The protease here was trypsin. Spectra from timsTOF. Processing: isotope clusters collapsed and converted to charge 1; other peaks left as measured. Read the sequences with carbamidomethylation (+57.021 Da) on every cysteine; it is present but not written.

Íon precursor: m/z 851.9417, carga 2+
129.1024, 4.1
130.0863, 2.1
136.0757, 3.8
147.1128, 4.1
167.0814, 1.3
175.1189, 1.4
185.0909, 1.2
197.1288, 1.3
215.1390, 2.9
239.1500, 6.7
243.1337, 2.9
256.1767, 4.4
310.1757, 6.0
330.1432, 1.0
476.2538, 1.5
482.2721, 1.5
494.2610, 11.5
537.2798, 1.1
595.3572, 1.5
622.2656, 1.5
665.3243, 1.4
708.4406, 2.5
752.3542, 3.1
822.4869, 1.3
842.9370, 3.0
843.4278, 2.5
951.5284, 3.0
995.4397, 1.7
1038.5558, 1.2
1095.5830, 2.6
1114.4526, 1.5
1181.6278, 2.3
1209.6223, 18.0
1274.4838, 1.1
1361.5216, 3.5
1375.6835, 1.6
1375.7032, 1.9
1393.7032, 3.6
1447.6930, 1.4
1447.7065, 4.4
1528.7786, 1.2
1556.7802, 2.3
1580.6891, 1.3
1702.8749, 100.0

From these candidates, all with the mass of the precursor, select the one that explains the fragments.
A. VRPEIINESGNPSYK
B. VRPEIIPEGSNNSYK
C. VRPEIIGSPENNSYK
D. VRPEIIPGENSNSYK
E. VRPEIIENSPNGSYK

A (VRPEIINESGNPSYK). Per candidate, the matched b and y ions number 18 for A, 10 for B, 10 for C, 10 for D and 14 for E.

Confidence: 0.99
Interpreted peaks:
- 129.1024: y(1)-H2O
- 130.0863: y(1)-NH3
- 136.0757: imm. Y
- 147.1128: y(1)
- 167.0814: int. PS-H2O
- 185.0909: int. PS
- 215.1390: int. EI-CO
- 239.1500: b(2)-NH3
- 243.1337: int. EI
- 256.1767: b(2)
- 310.1757: y(2)
- 476.2538: y(4)-H2O
- 482.2721: b(4)
- 494.2610: y(4)
- 595.3572: b(5)
- 665.3243: y(6)
- 708.4406: b(6)
- 752.3542: y(7)
- 822.4869: b(7)
- 842.9370: p-H2O++
- 843.4278: p-NH3++
- 951.5284: b(8)
- 995.4397: y(9)
- 1038.5558: b(9)
- 1095.5830: b(10)
- 1181.6278: a(11)
- 1209.6223: b(11)
- 1375.7032: b(13)-H2O
- 1393.7032: b(13)
- 1447.7065: y(13)
- 1528.7786: a(14)
- 1556.7802: b(14)
- 1702.8749: p